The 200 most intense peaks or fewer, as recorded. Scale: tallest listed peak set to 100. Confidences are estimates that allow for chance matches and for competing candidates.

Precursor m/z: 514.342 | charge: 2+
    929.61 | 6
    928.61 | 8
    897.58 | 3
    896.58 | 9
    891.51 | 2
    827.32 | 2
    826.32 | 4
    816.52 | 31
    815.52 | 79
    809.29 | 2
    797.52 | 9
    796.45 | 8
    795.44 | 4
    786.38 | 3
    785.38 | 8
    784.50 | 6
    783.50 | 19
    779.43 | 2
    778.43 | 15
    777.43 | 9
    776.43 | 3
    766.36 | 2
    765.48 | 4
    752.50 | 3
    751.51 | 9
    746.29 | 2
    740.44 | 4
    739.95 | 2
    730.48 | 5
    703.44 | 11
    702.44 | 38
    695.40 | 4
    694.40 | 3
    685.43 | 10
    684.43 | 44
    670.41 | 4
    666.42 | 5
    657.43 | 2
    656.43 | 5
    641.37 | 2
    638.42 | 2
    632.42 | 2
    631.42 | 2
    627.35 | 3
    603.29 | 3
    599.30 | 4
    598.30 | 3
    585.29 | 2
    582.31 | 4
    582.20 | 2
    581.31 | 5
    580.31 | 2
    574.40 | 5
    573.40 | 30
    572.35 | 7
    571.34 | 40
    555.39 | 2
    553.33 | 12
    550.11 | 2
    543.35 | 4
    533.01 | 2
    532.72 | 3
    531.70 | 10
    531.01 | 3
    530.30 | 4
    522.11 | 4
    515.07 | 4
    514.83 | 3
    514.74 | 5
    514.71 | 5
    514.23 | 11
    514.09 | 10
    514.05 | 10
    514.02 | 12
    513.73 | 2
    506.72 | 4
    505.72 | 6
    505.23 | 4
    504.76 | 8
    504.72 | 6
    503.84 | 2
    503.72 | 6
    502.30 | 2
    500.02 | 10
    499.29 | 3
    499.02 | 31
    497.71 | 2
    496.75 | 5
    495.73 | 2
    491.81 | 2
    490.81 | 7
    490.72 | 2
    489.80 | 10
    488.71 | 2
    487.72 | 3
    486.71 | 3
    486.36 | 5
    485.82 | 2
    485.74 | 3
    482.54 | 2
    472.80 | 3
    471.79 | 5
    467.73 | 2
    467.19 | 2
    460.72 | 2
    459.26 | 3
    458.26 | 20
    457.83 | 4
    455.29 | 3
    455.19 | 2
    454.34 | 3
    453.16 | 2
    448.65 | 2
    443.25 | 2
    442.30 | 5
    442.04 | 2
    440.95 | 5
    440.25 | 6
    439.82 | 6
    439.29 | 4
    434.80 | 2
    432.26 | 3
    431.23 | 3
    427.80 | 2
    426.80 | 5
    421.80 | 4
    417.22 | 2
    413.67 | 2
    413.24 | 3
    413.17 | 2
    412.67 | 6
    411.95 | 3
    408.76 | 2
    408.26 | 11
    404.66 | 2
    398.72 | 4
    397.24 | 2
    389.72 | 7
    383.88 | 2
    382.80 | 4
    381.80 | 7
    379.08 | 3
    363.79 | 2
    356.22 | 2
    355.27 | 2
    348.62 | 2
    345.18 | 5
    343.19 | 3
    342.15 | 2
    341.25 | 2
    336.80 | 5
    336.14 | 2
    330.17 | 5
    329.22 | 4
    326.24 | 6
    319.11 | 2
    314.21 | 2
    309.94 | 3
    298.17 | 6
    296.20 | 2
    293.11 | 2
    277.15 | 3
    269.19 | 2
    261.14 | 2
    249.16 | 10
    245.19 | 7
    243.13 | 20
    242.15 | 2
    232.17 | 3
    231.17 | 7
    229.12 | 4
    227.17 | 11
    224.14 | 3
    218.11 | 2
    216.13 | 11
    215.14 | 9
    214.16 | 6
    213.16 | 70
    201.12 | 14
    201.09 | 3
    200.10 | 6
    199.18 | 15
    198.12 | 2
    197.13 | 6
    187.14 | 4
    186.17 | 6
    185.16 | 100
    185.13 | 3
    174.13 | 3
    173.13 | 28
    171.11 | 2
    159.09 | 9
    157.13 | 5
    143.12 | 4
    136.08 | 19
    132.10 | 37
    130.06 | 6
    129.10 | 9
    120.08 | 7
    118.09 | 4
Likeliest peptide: VLLESKILL (near certain)
Monoisotopic mass: 1026.6689 Da | Share of listed intensity explained: 47% | Precursor neutral mass: 1026.669 Da
Fragment matches: 132.10: y1, 185.16: a2, 186.17: a2 isotope, 198.12: int. SK-H2O, 213.16: b2, 214.16: b2 isotope, 215.14: int. LE-CO, 216.13: int. SK, 227.17: y2-H2O, 243.13: int. LE, 245.19: y2, 326.24: b3, 329.22: int. SKI, 330.17: int. LES, 345.18: int. ESK, 355.27: int. KIL, 356.22: int. LLE, 408.26: y7 2+, 408.76: y7 2+ isotope, 442.30: int. SKIL, 443.25: int. LLES, 455.29: b4, 458.26: int. LESK, 459.26: int. LESK isotope, 486.36: y4, 555.39: y5-H2O, 573.40: y5, 574.40: y5 isotope, 670.41: b6, 684.43: y6-H2O, 685.43: y6-H2O isotope, 702.44: y6, 703.44: y6 isotope, 765.48: b7-H2O, 783.50: b7, 784.50: b7 isotope, 797.52: y7-H2O, 815.52: y7, 816.52: y7 isotope, 896.58: b8, 897.58: b8 isotope, 928.61: y8, 929.61: y8 isotope

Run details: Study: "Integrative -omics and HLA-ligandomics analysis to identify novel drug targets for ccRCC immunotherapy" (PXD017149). organism=Homo sapiens. Experimental condition: material: tumor tissue; clinical group: clear cell renal cell carcinoma; extract: HLA class I peptides (W6/32 immunoprecipitation). The peptides under study were measured in the absence of a protease digestion step. Measured on LTQ Orbitrap (HCD).